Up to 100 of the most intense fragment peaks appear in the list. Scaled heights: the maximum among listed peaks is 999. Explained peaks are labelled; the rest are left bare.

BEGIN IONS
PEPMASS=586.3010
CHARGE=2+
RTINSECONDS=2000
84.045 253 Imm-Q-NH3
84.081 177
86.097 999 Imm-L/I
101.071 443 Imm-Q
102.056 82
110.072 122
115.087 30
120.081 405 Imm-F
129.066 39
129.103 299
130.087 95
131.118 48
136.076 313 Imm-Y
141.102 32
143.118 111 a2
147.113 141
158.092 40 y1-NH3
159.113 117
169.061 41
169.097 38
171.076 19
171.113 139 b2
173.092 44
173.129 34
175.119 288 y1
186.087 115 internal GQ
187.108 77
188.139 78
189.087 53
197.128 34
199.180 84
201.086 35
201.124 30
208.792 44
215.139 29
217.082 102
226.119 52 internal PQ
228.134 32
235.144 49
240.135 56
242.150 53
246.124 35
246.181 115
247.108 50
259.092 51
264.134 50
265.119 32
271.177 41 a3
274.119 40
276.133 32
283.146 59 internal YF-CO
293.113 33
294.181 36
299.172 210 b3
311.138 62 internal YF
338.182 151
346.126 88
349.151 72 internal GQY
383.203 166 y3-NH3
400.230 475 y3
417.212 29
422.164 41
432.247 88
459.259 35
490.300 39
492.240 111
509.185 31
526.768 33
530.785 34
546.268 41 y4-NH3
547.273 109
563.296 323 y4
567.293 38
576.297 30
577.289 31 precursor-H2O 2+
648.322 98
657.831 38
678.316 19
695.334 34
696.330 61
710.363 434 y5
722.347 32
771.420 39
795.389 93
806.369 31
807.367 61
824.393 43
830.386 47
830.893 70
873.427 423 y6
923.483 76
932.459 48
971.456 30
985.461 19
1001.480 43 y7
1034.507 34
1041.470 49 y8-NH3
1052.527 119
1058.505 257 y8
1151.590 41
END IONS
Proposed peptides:
* IGQYFYPQR - 99%
Elemental formula: C56H78N14O14 | Calculated monoisotopic mass: 1170.5822 Da | Precursor error: +4.5 ppm | Explained intensity: 57% | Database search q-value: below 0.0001 | Measured neutral mass: 1170.587 Da

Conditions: The biological source of the sample is Burkholderia sp. H5.7(2011). Experimental condition: strain: SRS-46; genome: SAMN08567954; material: cells; treatment: untreated (no uranium); dose: 0 µM uranium; time: 1 day; medium: 4 M medium with 0.04% yeast extract. Digestion protease: trypsin. Data acquired on Q Exactive.